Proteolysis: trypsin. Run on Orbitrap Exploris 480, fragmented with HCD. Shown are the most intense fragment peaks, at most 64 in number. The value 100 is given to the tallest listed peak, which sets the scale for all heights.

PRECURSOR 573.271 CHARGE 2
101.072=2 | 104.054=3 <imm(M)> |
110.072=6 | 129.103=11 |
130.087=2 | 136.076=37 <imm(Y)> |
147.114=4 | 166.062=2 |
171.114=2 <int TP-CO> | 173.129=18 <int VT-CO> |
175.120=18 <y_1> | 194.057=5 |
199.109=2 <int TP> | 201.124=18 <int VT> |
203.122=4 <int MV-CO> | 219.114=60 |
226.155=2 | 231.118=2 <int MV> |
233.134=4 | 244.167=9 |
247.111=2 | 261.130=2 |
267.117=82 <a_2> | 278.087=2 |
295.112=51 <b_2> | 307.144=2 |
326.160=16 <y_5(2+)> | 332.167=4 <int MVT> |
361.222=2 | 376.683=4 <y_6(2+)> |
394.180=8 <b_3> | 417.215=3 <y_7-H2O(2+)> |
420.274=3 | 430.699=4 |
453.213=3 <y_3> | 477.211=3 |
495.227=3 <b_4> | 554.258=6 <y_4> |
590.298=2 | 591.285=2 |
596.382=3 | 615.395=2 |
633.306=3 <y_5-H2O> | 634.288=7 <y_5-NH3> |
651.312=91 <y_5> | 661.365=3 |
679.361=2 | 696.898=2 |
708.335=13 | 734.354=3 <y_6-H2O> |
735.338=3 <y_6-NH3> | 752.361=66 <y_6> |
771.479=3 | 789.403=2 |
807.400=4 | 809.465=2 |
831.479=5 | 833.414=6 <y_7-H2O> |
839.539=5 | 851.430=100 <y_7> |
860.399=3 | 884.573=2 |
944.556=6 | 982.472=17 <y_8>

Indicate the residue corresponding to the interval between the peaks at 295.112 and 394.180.
A difference of 99.068 is observed; it matches valine (V), residue mass 99.068.

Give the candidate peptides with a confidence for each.
YMVTPTYDR
ID confidence: 99%

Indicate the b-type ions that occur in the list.
b2, b3 and b4.